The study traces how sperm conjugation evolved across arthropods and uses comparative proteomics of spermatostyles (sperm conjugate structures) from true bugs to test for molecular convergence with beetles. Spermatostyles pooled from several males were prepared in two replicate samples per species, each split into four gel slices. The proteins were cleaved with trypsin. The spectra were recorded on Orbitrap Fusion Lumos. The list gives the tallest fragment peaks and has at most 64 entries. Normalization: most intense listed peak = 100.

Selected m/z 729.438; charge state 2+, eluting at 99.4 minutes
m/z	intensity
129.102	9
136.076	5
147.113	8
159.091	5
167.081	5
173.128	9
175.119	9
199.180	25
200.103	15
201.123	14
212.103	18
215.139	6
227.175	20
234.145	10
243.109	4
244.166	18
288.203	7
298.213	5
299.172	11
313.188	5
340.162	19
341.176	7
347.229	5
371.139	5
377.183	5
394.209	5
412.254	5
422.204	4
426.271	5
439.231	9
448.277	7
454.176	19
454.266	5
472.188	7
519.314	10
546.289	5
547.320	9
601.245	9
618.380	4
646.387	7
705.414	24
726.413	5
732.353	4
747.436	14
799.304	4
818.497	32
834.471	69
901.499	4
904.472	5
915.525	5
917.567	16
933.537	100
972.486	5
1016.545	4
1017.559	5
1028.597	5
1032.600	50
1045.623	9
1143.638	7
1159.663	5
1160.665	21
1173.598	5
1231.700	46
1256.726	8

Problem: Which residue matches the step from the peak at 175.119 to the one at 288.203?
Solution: The gap is 113.084, which matches leucine or isoleucine (L/I), residue mass 113.084.

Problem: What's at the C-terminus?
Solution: The residue is arginine (R).

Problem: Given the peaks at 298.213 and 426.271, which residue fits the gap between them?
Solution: Taking the difference yields 128.058, in agreement with glutamine (Q), residue mass 128.059.

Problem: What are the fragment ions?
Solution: int. TV-CO at 173.128; y1 at 175.119; a2 at 199.180; int. AQ at 200.103; int. TV at 201.123; b2 at 227.175; y2 at 288.203; b3 at 298.213; int. AQV at 299.172; int. IAQ at 313.188; int. IAQV at 412.254; b4 at 426.271; y5 at 547.320; y6 at 646.387; y7 at 747.436; y8 at 834.471; y9-H2O at 915.525; y9 at 933.537; y10 at 1032.600; y11-NH3 at 1143.638; y11 at 1160.665; y12 at 1231.700

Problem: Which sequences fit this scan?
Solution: LIAQVVSTVTASLR
Reliability: high
Close rivals: none in contention